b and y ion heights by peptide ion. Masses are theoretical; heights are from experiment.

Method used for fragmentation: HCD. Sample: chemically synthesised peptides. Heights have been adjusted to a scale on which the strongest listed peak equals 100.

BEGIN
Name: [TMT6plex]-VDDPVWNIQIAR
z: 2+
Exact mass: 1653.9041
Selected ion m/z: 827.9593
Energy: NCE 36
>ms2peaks
175.119   12 [y1];
246.156   3 [y2];
329.239   10 [b1];
359.240   2 [y3];
444.266   23 [b2];
487.299   10 [y4];
559.292   76 [b3];
600.383   2 [y5];
656.345   3 [b4];
714.426   4 [y6];
755.414   20 [b5];
900.505   6 [y7];
941.493   6 [b6];
1055.536   10 [b7];
1096.626   100 [y9];
1168.620   4 [b8];
1211.653   13 [y10];
1296.679   4 [b9];
1326.680   9 [y11];
1480.800   3 [b11]
END

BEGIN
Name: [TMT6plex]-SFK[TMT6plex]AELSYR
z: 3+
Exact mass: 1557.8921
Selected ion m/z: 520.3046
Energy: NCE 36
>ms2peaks
175.119   53 [y1];
317.202   10 [b1];
338.182   8 [y2];
411.268   12 [b3 2+];
425.214   9 [y3];
446.786   15 [b4 2+];
464.271   6 [b2];
511.308   100 [b5 2+];
538.298   33 [y4];
548.322   10 [y7 2+];
567.850   44 [b6 2+];
611.366   76 [b7 2+];
621.856   20 [y8 2+];
667.341   9 [y5];
692.897   32 [b8 2+];
738.378   16 [y6];
1021.608   3 [b5]
END

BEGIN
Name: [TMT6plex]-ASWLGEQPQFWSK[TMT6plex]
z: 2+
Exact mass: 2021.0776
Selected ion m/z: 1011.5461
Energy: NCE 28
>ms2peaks
301.207   21 [b1];
376.276   38 [y1];
388.239   17 [b2];
463.308   33 [y2];
574.319   36 [b3];
649.387   28 [y3];
687.403   52 [b4];
744.424   18 [b5];
796.456   17 [y4];
873.467   44 [b6];
1001.525   89 [b7];
1021.567   100 [y6];
1149.625   23 [y7];
1226.637   9 [b9];
1278.668   12 [y8];
1335.689   44 [y9];
1373.705   13 [b10];
1448.774   13 [y10];
1634.853   8 [y11]
END

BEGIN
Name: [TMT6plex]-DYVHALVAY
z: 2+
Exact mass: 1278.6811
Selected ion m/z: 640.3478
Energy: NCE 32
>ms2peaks
182.081   2 [y1];
253.118   2 [y2];
345.197   1 [b1];
372.698   68 [b4 2+];
408.216   100 [b5 2+];
464.758   41 [b6 2+];
508.260   3 [b2];
514.292   12 [b7 2+];
549.811   3 [b8 2+];
607.329   21 [b3];
744.388   7 [b4];
815.425   7 [b5];
928.509   3 [b6]
END